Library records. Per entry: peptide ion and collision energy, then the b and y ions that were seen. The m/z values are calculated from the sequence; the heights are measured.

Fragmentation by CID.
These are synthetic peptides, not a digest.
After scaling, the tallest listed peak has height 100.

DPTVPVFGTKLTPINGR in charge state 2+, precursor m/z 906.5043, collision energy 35
314.1347; 1 "b3" / 346.1833; 1 "y3" / 413.2031; 2 "b4" / 459.2674; 1 "y4" /
500.3009; 1 "y9^2" / 510.2558; 1 "b5" / 556.3202; 7 "y5" / 578.3240; 1 "b11^2" /
602.3458; 3 "y11^2" / 609.3243; 1 "b6" / 657.3679; 5 "y6" / 677.3743; 1 "b13^2" /
700.4064; 46 "y13^2" / 749.9407; 3 "y14^2" / 756.3926; 2 "b7" / 770.4519; 5 "y7" /
790.9377; 1 "b15^2" / 800.4645; 8 "y15^2" / 813.4141; 2 "b8" / 819.4485; 2 "b16^2" /
848.9908; 100 "y16^2" / 898.5469; 10 "y8" / 914.4618; 1 "b9" / 999.5945; 2 "y9" /
1042.5568; 1 "b10" / 1056.6160; 6 "y10" / 1155.6409; 2 "b11" / 1203.6844; 3 "y11" /
1256.6885; 4 "b12" / 1302.7528; 1 "y12" / 1353.7413; 1 "b13" / 1399.8057; 24 "y13" /
1466.8253; 1 "b14" / 1498.8740; 1 "y14" / 1637.8898; 1 "b16" / 1696.9745; 1 "y16"

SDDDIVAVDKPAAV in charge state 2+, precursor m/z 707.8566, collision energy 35
203.0663; 1 "b2" / 260.1605; 1 "y3" / 318.0932; 2 "b3" / 350.2054; 1 "y7^2" /
357.2133; 18 "y4" / 433.1201; 10 "b4" / 435.2582; 1 "y9^2" / 485.3082; 23 "y5" /
546.2042; 29 "b5" / 549.3137; 1 "y11^2" / 578.2800; 1 "b11^2" / 600.3351; 100 "y6" /
606.8271; 1 "y12^2" / 613.7986; 6 "b12^2" / 645.2726; 47 "b6" / 649.3171; 58 "b13^2" /
664.3406; 1 "y13^2" / 699.4036; 36 "y7" / 716.3098; 19 "b7" / 770.4407; 97 "y8" /
815.3781; 64 "b8" / 869.5091; 68 "y9" / 930.4051; 19 "b9" / 982.5931; 4 "y10" /
1058.5000; 19 "b10" / 1097.6201; 1 "y11" / 1155.5529; 1 "b11" / 1212.6471; 1 "y12" /
1226.5900; 10 "b12" / 1297.6271; 5 "b13"

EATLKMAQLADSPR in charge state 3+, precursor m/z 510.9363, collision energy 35
175.1190; 1 "y1" / 180.1055; 1 "y3^2" / 201.0870; 2 "b2" / 237.6190; 1 "y4^2" /
272.1605; 3 "b5^2" / 272.1717; 3 "y2" / 273.1375; 8 "y5^2" / 302.1347; 1 "b3" /
329.6796; 18 "y6^2" / 359.2037; 16 "y3" / 373.1993; 2 "b7^2" / 393.7089; 9 "y7^2" /
415.2187; 1 "b4" / 437.2286; 4 "b8^2" / 474.2307; 100 "y4" / 493.7706; 18 "b9^2" /
494.7477; 11 "y9^2" / 529.2892; 13 "b10^2" / 543.3137; 1 "b5" / 545.2678; 74 "y5" /
558.7952; 14 "y10^2" / 586.8026; 2 "b11^2" / 615.3372; 5 "y11^2" / 630.3187; 2 "b12^2" /
658.3519; 31 "y6" / 665.8610; 16 "y12^2" / 674.3542; 1 "b6" / 701.3796; 2 "y13^2" /
745.3913; 2 "b7" / 786.4105; 2 "y7" / 857.4476; 5 "y8" / 873.4499; 2 "b8" /
986.5339; 1 "b9" / 988.4880; 1 "y9" / 1057.5710; 1 "b10"

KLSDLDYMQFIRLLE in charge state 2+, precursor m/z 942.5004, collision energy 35
329.2183; 1 "b3" / 374.2286; 1 "y3" / 418.2134; 1 "b7^2" / 444.2453; 11 "b4" /
525.2943; 1 "y8^2" / 530.3297; 28 "y4" / 557.3293; 7 "b5" / 621.2972; 1 "b10^2" /
643.4138; 15 "y5" / 664.3394; 1 "y10^2" / 672.3563; 28 "b6" / 677.8392; 1 "b11^2" /
755.8898; 21 "b12^2" / 778.3949; 1 "y12^2" / 790.4822; 29 "y6" / 812.4318; 41 "b13^2" /
821.9109; 1 "y13^2" / 835.4196; 10 "b7" / 868.9738; 100 "b14^2" / 878.4529; 6 "y14^2" /
918.5407; 22 "y7" / 966.4601; 9 "b8" / 1049.5812; 27 "y8" / 1094.5187; 12 "b9" /
1212.6445; 63 "y9" / 1241.5870; 8 "b10" / 1327.6715; 32 "y10" / 1354.6711; 21 "b11" /
1440.7555; 31 "y11" / 1510.7722; 2 "b12" / 1555.7825; 7 "y12" / 1623.8563; 1 "b13" /
1642.8146; 23 "y13" / 1736.9404; 1 "b14" / 1755.8986; 7 "y14"